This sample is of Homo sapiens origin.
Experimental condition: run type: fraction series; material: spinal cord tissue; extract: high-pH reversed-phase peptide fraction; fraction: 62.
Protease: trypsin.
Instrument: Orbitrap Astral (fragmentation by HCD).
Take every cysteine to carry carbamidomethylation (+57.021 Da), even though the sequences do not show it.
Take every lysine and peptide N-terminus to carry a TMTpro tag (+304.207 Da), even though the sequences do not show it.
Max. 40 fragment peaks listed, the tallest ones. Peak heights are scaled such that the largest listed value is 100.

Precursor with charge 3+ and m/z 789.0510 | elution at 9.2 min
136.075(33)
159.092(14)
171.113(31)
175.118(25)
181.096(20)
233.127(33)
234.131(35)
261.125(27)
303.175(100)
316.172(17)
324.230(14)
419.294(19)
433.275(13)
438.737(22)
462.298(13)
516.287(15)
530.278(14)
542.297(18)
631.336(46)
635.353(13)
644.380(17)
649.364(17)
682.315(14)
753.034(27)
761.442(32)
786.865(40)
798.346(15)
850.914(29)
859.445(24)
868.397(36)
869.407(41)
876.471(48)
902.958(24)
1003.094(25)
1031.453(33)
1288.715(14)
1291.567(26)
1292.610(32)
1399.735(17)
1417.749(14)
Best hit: R[+0.9840]EGIDPTPYYWYTDQR (0.90)
Calculated mass: 2364.1347 Da | Explained intensity: 55% | Bond coverage: 9 of 15 | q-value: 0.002 | From protein: Asparagine--tRNA ligase, cytoplasmic (NARS1, O43776) | Position in protein: 491-506 | Organism: Homo sapiens | Neutral mass: 2364.131 Da | Order taken from the database: E2-I4, P6-T7, P8-Y9, Y12-D14
Peak identities: immonium Y (136.075), immonium W (159.092), int(GI) (171.113), y_1 (175.118), int(PY-CO) (233.127), int(PY) (261.125), y_2 (303.175), b_3-NH3++ (316.172), b_5++ (438.737), b_1 (462.298), b_3-NH3 (631.336), y_5 (682.315), b_4 (761.442), b_5-NH3 (859.445), y_6 (868.397), b_5 (876.471), y_7 (1031.453), y_9 (1291.567)